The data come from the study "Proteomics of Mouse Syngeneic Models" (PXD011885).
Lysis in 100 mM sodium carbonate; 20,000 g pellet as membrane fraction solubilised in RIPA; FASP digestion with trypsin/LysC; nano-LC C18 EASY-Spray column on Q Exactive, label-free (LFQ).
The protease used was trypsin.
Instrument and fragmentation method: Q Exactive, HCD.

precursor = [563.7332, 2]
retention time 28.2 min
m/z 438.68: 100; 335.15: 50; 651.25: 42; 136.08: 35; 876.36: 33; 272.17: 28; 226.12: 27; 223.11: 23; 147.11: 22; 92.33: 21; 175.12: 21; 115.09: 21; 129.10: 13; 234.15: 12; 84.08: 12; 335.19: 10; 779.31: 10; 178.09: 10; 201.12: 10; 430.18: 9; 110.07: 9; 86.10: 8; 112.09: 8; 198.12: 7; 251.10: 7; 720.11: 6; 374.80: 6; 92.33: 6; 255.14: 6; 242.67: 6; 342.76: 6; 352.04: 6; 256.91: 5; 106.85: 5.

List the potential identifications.
1. YSPQNSDC(cam)R (prob. 0.99)

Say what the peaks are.
imm(R-NH3) 112.09, imm(Y) 136.08, y(1) 175.12, int PQ-CO 198.12, a(2) 223.11, int PQ 226.12, b(2) 251.10, y(2) 335.15, y(7)-NH3++ 430.18, y(7)++ 438.68, y(5) 651.25, y(6) 779.31, y(7) 876.36

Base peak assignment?
What appears at m/z 438.68 is y(7)++, namely the last 7 residues (PQNSDCR), charge 2+.

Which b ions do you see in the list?
b2.